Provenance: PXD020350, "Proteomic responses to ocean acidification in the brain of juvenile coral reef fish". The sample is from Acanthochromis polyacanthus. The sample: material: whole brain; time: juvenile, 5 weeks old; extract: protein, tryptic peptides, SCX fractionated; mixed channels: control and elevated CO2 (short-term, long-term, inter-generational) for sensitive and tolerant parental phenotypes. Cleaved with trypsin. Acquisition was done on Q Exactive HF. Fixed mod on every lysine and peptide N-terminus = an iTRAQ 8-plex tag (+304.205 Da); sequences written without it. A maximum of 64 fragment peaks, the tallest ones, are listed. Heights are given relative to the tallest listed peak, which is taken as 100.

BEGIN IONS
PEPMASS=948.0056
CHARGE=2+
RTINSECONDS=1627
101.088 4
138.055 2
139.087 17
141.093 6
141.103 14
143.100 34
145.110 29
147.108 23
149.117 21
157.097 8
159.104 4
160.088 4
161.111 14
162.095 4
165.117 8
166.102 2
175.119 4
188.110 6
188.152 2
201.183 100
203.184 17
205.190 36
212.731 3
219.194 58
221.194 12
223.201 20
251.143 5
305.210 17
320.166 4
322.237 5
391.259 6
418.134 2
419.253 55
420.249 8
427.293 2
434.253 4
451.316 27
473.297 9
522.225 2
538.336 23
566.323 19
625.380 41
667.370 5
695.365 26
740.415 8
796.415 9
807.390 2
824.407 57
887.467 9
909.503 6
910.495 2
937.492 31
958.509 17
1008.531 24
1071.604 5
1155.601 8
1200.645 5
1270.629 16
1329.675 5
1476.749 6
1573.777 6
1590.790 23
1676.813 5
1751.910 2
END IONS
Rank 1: NFEEIAFDSSK - 99%
PTMs: only the fixed ones | Molecular formula: C71[13C]14H131N19[15N]2O27 | From protein: Protein disulfide-isomerase (A0A3Q1E912) | Position in protein: 375-385 | Measured neutral mass: 1893.997 Da
Explained peaks: 305.210 is intact tag | 391.259 is a1 | 419.253 is b1 | 451.316 is y1 | 538.336 is a2 | 566.323 is b2 | 625.380 is y3 | 667.370 is a3 | 695.365 is b3 | 740.415 is y4 | 796.415 is a4 | 807.390 is b4-NH3 | 824.407 is b4 | 887.467 is y5 | 937.492 is b5 | 958.509 is y6 | 1008.531 is b6 | 1071.604 is y7 | 1155.601 is b7 | 1200.645 is y8 | 1270.629 is b8 | 1329.675 is y9 | 1476.749 is y10